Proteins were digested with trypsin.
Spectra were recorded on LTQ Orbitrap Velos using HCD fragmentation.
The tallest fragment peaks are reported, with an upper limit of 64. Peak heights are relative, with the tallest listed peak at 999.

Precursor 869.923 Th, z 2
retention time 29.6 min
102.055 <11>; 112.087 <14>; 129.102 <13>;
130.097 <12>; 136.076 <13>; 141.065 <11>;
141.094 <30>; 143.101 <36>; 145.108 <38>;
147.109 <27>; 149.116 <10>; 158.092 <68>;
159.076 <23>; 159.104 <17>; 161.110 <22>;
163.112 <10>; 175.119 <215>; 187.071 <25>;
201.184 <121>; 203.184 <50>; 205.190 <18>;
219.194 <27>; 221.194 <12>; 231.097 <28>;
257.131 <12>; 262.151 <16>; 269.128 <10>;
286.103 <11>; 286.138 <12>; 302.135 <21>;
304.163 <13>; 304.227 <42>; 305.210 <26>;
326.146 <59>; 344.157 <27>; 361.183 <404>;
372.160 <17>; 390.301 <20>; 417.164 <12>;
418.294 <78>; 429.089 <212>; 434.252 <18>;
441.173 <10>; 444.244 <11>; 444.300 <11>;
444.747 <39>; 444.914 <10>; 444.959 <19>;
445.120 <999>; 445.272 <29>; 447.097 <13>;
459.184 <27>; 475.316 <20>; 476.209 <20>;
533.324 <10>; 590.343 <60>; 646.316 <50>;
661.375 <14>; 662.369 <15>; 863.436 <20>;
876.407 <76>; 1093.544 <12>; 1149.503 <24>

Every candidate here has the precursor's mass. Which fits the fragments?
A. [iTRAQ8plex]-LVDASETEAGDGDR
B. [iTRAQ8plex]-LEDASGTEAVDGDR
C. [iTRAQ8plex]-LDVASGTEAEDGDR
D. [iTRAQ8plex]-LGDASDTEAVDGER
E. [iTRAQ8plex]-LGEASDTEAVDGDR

It is D, [iTRAQ8plex]-LGDASDTEAVDGER.

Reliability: almost certain, 99%
Interpreted peaks: 361.183 y(3); 175.119 y(1); 418.294 b(1); 876.407 y(8); 158.092 y(1)-NH3; 590.343 b(3); 646.316 y(6); 459.184 y(4)-NH3; 344.157 y(3)-NH3; 305.210 intact tag; 1149.503 y(11); 302.135 internal TEA; 390.301 a(1); 475.316 b(2); 863.436 b(6); 476.209 y(4); 112.087 R-NH3 immonium; 661.375 b(4); 304.163 y(2); 286.138 internal AVD; 417.164 internal DTEA; 1093.544 b(8); 102.055 E immonium